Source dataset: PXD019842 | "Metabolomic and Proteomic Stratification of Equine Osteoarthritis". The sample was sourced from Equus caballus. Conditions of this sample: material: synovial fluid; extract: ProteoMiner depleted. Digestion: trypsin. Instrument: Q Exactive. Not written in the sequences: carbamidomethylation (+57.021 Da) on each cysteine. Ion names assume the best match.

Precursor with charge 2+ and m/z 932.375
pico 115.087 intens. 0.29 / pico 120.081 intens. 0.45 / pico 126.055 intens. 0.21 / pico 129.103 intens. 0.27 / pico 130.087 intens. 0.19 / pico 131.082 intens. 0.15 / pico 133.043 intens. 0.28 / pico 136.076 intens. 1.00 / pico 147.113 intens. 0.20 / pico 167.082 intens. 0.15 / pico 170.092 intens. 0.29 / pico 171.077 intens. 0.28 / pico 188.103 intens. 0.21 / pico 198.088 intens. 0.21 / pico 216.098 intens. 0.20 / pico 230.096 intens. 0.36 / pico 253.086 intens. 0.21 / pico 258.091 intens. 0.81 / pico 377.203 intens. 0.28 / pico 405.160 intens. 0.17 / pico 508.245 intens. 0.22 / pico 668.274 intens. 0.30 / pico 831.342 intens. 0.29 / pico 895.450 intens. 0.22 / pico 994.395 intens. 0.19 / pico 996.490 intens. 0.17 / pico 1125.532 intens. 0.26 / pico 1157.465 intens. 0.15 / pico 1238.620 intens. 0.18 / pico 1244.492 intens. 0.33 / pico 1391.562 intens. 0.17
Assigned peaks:
147.113,y1+
377.203,y3+
508.245,y4+
668.274,y5+
831.342,y6+
994.395,y7+
1157.465,y8+
1244.492,y9+
1391.562,y10+
216.098,b2+
129.103,y1-H2O+
130.087,y1-NH3+
198.088,b2-H2O+
188.103,a2+
230.096,int(PC-CO)
258.091,int(PC)
405.160,int(PCF)
120.081,imm. F
133.043,imm. C(cam)
136.076,imm. Y
Proposed peptide: QSPCFSYYYCMTEK
Est. probability: 0.99
Molecular formula: C82H114N18O26S3; Explained intensity: 72%; Backbone bonds with an ion: 10 of 13; From protein: Alpha-2-macroglobulin (A2M, F6QAD8); Taxon: Equus caballus; Measured neutral mass: 1862.735 Da; Termini: one end was not made by the enzyme; Residues whose order the peaks leave open: Q1-S2, P3-C4, T12-E13